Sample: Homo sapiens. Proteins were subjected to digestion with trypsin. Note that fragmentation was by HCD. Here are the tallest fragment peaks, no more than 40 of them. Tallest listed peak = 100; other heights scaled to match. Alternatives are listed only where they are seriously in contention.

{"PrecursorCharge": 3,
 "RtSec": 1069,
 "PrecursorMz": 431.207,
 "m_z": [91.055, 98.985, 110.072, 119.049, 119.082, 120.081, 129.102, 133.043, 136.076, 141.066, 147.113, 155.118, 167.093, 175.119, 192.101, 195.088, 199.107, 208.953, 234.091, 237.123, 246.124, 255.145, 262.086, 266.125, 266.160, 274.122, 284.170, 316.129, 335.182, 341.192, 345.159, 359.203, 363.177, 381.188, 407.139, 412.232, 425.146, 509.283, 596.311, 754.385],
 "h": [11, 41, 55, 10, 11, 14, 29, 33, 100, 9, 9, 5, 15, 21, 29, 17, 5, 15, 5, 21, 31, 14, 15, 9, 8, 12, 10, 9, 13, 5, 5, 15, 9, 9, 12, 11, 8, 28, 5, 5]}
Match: YTC[+57.0215]LASSPAGHK - 0.99
Modified residues: carbamidomethylation on C3
Monoisotopic mass: 1290.6027 Da
Protein match: Hemicentin-1 (HMCN1, Q96RW7)
Position in protein: 2548-2559
Organism: Homo sapiens
Observed mass: 1290.599 Da
Residues whose order the peaks leave open: Y1-C3, A5-S6
Ions assigned: 110.072: H immonium | 129.102: y1-H2O | 133.043: C(cam) immonium | 136.076: Y immonium | 147.113: y1 | 167.093: internal GH-CO | 195.088: internal GH | 234.091: internal TC[+57.0215]-CO | 237.123: a2 | 255.145: y5++ | 262.086: internal TC[+57.0215] | 266.125: internal AGH | 266.160: y2-H2O | 274.122: internal C[+57.0215]L | 284.170: y2 | 341.192: y3 | 345.159: internal C[+57.0215]LA | 363.177: internal PAGH | 407.139: b3-H2O | 412.232: y4 | 425.146: b3 | 509.283: y5 | 596.311: y6 | 754.385: y8